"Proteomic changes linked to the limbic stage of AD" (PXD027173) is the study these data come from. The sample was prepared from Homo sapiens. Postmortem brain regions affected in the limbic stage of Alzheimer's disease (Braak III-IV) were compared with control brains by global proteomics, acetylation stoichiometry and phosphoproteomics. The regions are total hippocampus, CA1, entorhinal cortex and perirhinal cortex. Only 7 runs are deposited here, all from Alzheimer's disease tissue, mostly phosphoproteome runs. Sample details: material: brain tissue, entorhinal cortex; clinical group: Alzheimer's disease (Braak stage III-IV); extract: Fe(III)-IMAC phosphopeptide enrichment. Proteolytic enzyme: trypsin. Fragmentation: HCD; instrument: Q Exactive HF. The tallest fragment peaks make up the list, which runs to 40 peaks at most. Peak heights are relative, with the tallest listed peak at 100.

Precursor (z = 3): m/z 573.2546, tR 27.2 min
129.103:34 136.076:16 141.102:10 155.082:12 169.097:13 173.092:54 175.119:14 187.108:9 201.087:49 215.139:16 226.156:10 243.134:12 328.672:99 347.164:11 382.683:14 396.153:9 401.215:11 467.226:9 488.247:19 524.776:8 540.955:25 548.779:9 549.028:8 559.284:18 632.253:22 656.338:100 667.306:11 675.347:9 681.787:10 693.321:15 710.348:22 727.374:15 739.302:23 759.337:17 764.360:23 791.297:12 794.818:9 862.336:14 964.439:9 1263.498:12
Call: AEPKDGS[Phospho]PEAPASPER (prob. 99%)
PTMs: phosphorylation on S7 | Elemental formula: C68H109N20O30P | Theoretical neutral mass: 1716.7356 Da | Precursor mass error: +3.7 ppm | Backbone bonds with an ion: 8 of 15 | Protein: Microtubule-associated protein 2 (MAP2, P11137) | Protein positions: 1341-1356 | Protein's organism: Homo sapiens | Order not shown by the fragments: A1-E2, P3-P8, P14-E15
Ions assigned: AP-CO internal 141.102; AP internal 169.097; a2 173.092; y1 175.119; b2 201.087; PK internal 226.156; y6^2 328.672; b8-H3PO4^2 382.683; y3 401.215; y4 488.247; y5 559.284; y6 656.338; b7-H3PO4 667.306; y7-NH3 710.348; y7 727.374; y14^2 759.337; b8-H3PO4 764.360; b8 862.336; b10-H3PO4 964.439